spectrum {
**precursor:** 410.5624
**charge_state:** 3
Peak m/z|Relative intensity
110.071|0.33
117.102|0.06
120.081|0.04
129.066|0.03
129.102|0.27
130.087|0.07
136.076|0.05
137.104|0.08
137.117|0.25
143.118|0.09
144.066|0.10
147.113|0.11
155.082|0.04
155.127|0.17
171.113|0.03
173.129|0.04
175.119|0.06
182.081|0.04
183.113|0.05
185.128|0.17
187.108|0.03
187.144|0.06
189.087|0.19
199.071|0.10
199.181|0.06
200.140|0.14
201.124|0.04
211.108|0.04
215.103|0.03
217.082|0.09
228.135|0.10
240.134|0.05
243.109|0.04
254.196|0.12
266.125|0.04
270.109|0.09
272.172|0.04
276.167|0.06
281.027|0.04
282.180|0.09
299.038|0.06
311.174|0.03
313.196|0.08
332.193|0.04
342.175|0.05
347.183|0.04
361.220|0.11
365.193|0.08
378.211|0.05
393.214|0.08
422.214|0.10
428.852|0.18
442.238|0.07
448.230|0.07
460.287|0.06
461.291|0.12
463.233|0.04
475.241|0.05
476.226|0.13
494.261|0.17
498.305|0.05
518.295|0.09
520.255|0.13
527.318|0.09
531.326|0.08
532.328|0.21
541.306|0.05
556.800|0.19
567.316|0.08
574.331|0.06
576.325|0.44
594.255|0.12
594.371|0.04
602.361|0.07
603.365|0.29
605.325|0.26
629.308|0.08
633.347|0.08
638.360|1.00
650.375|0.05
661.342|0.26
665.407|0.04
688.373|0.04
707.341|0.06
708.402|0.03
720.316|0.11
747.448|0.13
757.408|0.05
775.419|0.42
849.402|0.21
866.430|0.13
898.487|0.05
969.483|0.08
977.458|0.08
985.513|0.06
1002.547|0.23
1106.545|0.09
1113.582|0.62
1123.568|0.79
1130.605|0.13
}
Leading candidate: VQNIHPVESAK[Label:13C(6)15N(2)]
Estimated confidence: 99%
Elemental formula: C47[13C]6H88N14[15N]2O17
Matched intensity: 34%
Bond coverage: 9 of 10
Organism: Homo sapiens
Precursor neutral mass: 1228.665 Da
Residues the ladder does not order: S9-A10
Peak assignments:
- immonium H, 110.07
- y1-18, 137.12
- y1, 155.13
- a2, 200.14
- b2-17, 211.11
- b2, 228.14
- y6-17^2, 311.17
- y3, 313.20
- b3, 342.18
- NIH internal, 365.19
- y4, 442.24
- HPVE internal, 463.23
- y5, 541.31
- y10-18^2, 556.80
- y6, 638.36
- y7-18, 757.41
- y7, 775.42
- y9-17, 985.51
- y9, 1002.55
- y10-17, 1113.58
- y10, 1130.61

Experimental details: The sample was taken from Homo sapiens. Conditions of this sample: strain: Jurkat T cells with heavy-labelled Raji B cells; material: PD-1-OST affinity-purified complexes from cell lysate; extract: Strep-Tactin affinity purification. For digestion, trypsin was used. MS used: Orbitrap Fusion Lumos. Note that fragments of known charge are reported as if singly charged.